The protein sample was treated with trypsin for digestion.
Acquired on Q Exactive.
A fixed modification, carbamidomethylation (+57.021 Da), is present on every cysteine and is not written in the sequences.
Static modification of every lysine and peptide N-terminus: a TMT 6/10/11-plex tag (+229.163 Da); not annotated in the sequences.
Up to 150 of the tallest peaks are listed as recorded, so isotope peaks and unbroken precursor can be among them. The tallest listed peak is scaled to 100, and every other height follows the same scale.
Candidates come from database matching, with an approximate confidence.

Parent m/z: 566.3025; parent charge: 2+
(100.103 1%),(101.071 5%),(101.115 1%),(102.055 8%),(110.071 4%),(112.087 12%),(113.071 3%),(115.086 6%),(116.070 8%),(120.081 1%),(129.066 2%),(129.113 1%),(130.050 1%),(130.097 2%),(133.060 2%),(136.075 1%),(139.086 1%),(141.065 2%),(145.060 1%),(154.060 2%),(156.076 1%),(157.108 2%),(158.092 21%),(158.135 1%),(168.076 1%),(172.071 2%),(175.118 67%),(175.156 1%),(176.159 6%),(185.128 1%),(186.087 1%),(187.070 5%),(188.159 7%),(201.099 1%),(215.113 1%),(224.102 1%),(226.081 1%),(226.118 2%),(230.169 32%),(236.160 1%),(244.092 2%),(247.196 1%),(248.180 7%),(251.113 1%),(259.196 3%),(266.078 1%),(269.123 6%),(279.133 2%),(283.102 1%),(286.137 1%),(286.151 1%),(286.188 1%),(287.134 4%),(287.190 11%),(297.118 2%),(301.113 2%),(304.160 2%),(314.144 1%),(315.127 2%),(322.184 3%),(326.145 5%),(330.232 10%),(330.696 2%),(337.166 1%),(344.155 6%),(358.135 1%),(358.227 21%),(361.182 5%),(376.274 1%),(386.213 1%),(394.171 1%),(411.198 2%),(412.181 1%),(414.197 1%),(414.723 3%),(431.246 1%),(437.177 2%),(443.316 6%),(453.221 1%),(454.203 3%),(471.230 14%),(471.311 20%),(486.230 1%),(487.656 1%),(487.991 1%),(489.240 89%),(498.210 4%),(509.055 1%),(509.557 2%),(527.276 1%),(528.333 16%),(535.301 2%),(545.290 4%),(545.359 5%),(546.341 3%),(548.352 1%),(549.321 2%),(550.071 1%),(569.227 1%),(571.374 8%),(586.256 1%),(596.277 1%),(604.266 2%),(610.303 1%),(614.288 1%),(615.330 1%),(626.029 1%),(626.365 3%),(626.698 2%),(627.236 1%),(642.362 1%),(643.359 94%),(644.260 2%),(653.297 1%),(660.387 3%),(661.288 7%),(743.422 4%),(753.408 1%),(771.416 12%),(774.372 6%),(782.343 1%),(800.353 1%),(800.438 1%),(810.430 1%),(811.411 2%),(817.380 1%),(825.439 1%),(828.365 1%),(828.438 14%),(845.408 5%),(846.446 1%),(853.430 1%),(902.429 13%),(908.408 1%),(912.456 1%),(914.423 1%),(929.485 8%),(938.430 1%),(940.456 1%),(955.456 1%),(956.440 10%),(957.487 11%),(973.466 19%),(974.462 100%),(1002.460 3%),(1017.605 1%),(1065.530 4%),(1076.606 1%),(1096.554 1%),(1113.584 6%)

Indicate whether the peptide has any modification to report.
No, none to report.

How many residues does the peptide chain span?
Residue count: 9.

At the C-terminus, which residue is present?
Arginine, symbol R.

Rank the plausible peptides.
GALGDQGER, probability 0.99

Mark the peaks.
ion	m/z
Q immonium	101.071
E immonium	102.055
R-17 immonium	112.087
R immonium	129.113
y_1-18	157.108
y_1-17	158.092
y_1	175.118
internal AL	185.128
internal QG	186.087
internal GE	187.070
intact tag	230.169
internal DQ	244.092
a_1	259.196
internal LGD	286.137
y_2-18	286.151
y_2-17	287.134
b_1	287.190
internal QGE-18	297.118
internal GDQ	301.113
y_2	304.160
internal QGE	315.127
a_2	330.232
y_3-17	344.155
internal GDQG	358.135
b_2	358.227
y_3	361.182
internal LGDQ	414.197
a_3	443.316
y_4-18	471.230
b_3	471.311
y_4	489.240
b_4	528.333
y_5-18	586.256
y_5	604.266
b_5	643.359
y_6-17	644.260
y_6	661.288
a_6	743.422
b_6-18	753.408
b_6	771.416
y_7	774.372
a_7	800.438
b_7-18	810.430
b_7-17	811.411
b_7	828.438
y_8	845.408
a_8	929.485
b_8-17	940.456
b_8	957.487

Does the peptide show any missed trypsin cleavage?
None were missed.

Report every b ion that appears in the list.
b1, b2, b3, b4, b5, b6, b7 and b8.